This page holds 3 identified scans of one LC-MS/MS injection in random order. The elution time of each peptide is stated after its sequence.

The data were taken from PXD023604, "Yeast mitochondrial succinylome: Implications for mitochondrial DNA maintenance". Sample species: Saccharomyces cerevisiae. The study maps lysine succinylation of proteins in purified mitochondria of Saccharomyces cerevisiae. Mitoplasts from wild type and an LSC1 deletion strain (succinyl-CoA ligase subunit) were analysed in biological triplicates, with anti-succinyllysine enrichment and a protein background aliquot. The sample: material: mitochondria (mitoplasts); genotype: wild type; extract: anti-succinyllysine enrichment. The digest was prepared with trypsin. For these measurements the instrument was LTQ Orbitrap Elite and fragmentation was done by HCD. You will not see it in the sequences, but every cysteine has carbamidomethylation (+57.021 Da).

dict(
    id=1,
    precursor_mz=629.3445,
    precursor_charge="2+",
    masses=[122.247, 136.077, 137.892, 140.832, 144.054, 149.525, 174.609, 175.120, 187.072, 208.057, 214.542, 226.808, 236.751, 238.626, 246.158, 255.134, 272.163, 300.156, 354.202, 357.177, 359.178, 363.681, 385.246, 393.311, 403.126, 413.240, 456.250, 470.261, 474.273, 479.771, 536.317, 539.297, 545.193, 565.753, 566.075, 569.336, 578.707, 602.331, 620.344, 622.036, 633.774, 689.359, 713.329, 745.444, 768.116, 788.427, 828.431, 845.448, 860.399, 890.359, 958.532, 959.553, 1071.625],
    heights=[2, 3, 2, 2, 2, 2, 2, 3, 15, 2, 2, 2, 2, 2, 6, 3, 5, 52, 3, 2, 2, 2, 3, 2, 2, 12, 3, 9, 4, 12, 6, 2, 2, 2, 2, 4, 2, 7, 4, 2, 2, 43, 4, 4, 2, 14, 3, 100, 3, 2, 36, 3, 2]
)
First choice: DALLGVSQK(succ)AR
Assignment confidence: very strong, 99%
Close rivals: nothing close
Annotated peaks: y1 (175.120), y2 (246.158), y3 (474.273), y4 (602.331), y5 (689.359), y6 (788.427), y7 (845.448), y8 (958.532), y8++ (479.771), y9 (1071.625), y9++ (536.317), b2 (187.072), b3 (300.156), b4 (413.240), b5 (470.261), b6 (569.336), y7-NH3 (828.431), a3 (272.163), a4 (385.246), precursor-H2O++ (620.344), internal QK(succ) (357.177)
tR = 96.3 min

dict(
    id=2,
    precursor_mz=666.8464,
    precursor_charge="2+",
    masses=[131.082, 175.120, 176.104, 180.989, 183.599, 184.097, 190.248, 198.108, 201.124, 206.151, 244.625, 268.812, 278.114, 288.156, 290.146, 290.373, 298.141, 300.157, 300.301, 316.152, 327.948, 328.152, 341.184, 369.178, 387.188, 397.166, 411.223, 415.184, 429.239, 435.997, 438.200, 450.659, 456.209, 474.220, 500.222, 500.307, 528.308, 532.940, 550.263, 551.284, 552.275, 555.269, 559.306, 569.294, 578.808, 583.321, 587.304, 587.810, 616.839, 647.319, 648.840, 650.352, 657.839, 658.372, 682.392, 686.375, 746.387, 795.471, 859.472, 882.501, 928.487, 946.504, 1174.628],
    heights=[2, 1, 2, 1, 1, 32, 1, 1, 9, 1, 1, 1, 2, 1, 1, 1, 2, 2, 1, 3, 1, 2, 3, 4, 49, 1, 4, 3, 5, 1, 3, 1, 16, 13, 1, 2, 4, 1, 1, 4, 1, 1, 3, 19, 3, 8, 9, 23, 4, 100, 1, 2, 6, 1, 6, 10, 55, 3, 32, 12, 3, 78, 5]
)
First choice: SAK(succ)SIVPLM(ox)DR
Assignment confidence: very strong, 99%
Close rivals: nothing close
Annotated peaks: y1 (175.120), y2 (290.146), y4 (550.263), y5 (647.319), y6 (746.387), y7 (859.472), y8 (946.504), y9++ (587.810), b3 (387.188), b4 (474.220), b5 (587.304), b6 (686.375), y5-CH4SO (583.321), y6-CH4SO (682.392), y7-CH4SO (795.471), y8-CH4SO (882.501), y8-H2O (928.487), y9-H2O++ (578.808), b3-H2O (369.178), b4-H2O (456.209), b5-H2O (569.294), a2 (131.082), a5 (559.306), precursor-H2O++ (657.839), internal SI (201.124), internal K(succ)S-CO (288.156), internal K(succ)S-H2O (298.141), internal AK(succ) (300.157), internal K(succ)S (316.152)
tR = 95.0 min

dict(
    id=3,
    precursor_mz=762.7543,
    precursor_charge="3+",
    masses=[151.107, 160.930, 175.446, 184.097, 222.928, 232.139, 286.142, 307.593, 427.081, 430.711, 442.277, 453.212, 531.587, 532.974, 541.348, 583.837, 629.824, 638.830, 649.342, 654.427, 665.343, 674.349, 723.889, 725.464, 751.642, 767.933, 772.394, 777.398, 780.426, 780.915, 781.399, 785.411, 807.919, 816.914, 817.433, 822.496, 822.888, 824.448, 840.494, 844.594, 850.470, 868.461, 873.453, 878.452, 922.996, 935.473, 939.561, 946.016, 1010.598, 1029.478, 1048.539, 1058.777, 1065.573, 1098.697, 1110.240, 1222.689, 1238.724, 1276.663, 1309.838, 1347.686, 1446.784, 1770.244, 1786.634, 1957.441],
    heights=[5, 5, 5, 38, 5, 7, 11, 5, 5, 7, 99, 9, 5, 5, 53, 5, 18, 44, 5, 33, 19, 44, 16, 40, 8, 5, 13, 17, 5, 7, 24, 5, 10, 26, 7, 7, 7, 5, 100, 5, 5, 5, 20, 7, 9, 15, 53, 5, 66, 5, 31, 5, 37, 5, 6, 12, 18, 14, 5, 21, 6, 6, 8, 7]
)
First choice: SVHEPVQTGLK(succ)AVDALVPIGR
Assignment confidence: very strong, 99%
Close rivals: nothing close
Annotated peaks: y2 (232.139), y4 (442.277), y5 (541.348), y6 (654.427), y7 (725.464), y8 (840.494), y9 (939.561), y10 (1010.598), y11 (1238.724), b4 (453.212), b6 (649.342), b7 (777.398), b8 (878.452), b9 (935.473), b10 (1048.539), b11 (1276.663), b11++ (638.830), b12 (1347.686), b12++ (674.349), b13 (1446.784), b13++ (723.889), b14++ (781.399), b15++ (816.914), b16++ (873.453), b17++ (922.996), y8-H2O (822.496), b8-H2O++ (430.711), b11-H2O++ (629.824), b12-H2O++ (665.343), b14-H2O++ (772.394), b15-H2O++ (807.919), internal AVD (286.142)
tR = 123.4 min